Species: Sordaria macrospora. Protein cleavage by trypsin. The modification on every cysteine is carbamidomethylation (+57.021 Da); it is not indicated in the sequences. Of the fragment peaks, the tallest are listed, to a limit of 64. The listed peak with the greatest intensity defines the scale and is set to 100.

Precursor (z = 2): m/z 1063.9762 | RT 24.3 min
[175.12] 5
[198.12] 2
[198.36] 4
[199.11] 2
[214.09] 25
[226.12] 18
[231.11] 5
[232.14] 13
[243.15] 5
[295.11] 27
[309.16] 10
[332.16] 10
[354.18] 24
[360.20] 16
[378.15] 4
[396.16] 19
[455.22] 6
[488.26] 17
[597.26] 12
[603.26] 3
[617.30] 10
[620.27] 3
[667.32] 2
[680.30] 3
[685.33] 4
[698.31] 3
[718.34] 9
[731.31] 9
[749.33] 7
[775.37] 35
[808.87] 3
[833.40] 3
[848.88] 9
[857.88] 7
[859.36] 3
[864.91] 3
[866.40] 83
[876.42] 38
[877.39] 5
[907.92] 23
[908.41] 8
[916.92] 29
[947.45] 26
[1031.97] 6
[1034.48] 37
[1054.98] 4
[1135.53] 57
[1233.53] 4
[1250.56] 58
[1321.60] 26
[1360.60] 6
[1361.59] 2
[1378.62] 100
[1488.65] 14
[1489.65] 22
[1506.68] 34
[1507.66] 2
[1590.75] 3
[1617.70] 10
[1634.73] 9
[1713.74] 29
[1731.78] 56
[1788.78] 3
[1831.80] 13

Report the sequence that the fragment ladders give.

For the precursor at m/z 1063.9762 in charge state 2+, the neutral mass is 2125.938 Da.

y series | from C-terminus | start H2O + H+ (19.018):
y1 175.12: +156.10 = R
y2 232.14: +57.02 = G
y(n) 360.20: +128.06 = a gap that may be Q, or A + G (this step gives no order)
y(n) 488.26: +128.06 = Q
y(n) 617.30: +129.04 = E
y(n) 718.34: +101.04 = T
y(n) 775.37: +57.03 = G
y(n) 876.42: +101.05 = T
y(n) 947.45: +71.03 = A
y(n) 1034.48: +87.03 = S
y(n) 1135.53: +101.05 = T
y(n) 1250.56: +115.03 = D
y(n) 1321.60: +71.04 = A
y(n) 1378.62: +57.02 = G
y(n) 1506.68: +128.06 = Q
y(n) 1634.73: +128.05 = Q
y(n) 1731.78: +97.05 = P
Whole peptide (MH+) minus the last y ion: 395.17 = an unresolved gap

Beginning at a proton (1.007), read the b ions from the N-terminus:
b2 295.11: +294.10 = a gap that may be F + M(+15.99), or M + Y (this step gives no order)
b3 396.16: +101.05 = T
b(n) 749.33: +353.17 = an unresolved gap
b(n) 877.39: +128.06 = a gap that may be Q, or A + G (this step gives no order)

That gives <294.10>TPQQGADTSATGTEQ<128.06>GR; these steps do not settle the rest.

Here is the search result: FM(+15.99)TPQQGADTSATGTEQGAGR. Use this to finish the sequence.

294.10 = FM(+15.99) (calculated 294.104)
128.06 = GA (calculated 128.059)
The peptide's calculated mass is 2125.933 Da.

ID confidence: 0.99
Marked peaks:
y1: 175.12
int(PQ-CO): 198.12
int(TP): 199.11
int(PQ): 226.12
b2-CH4SO: 231.11
y2: 232.14
b2: 295.11
b3-CH4SO: 332.16
int(PQQ): 354.18
y4: 360.20
b3-H2O: 378.15
b3: 396.16
int(TPQQ): 455.22
y5: 488.26
int(PQQGAD): 597.26
b5-H2O: 603.26
y6: 617.30
b6-CH4SO: 685.33
y7: 718.34
b6-H2O: 731.31
b6: 749.33
y8: 775.37
y17-H2O²⁺: 808.87
y18-NH3²⁺: 857.88
y18²⁺: 866.40
y9: 876.42
b8: 877.39
y19-H2O²⁺: 907.92
y19-NH3²⁺: 908.41
y19²⁺: 916.92
y10: 947.45
parent-CH4SO²⁺: 1031.97
y11: 1034.48
y12: 1135.53
b12-H2O: 1233.53
y13: 1250.56
y14: 1321.60
y15-H2O: 1360.60
y15-NH3: 1361.59
y15: 1378.62
y16-NH3: 1489.65
y16: 1506.68
y17-NH3: 1617.70
y17: 1634.73
y18: 1731.78
b19-CH4SO: 1831.80